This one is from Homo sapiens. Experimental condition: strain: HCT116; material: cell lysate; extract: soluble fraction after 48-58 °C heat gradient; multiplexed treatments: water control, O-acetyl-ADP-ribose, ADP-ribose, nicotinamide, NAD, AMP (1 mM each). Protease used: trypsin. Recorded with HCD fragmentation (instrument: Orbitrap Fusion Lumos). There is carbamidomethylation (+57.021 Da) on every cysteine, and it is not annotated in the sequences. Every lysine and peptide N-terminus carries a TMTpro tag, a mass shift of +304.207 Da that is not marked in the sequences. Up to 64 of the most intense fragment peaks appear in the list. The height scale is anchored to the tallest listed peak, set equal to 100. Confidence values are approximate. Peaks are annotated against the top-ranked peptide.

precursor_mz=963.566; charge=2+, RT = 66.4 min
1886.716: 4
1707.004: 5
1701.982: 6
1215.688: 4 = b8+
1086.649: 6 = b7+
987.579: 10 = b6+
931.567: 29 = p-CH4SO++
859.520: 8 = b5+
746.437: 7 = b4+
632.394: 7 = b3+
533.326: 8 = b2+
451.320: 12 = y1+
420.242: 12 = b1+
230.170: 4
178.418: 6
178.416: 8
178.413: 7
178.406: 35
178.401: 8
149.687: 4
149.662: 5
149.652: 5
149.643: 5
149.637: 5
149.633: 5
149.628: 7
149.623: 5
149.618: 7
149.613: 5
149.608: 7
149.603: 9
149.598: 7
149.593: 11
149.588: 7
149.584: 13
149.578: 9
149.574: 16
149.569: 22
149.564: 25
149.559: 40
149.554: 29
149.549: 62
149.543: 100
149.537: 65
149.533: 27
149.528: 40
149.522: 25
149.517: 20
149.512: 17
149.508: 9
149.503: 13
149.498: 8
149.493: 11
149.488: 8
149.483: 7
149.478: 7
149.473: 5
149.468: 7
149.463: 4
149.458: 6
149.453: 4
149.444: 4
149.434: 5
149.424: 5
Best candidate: DIVNLQVEM(ox)IK (prob. 90%)
Formula: C73[13C]14H150N16[15N]4O25S | Cleavages seen: 9 of 10 | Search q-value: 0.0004 | Source protein: Protein NEDD1 (NEDD1, Q8NHV4) | Position in protein: 610-620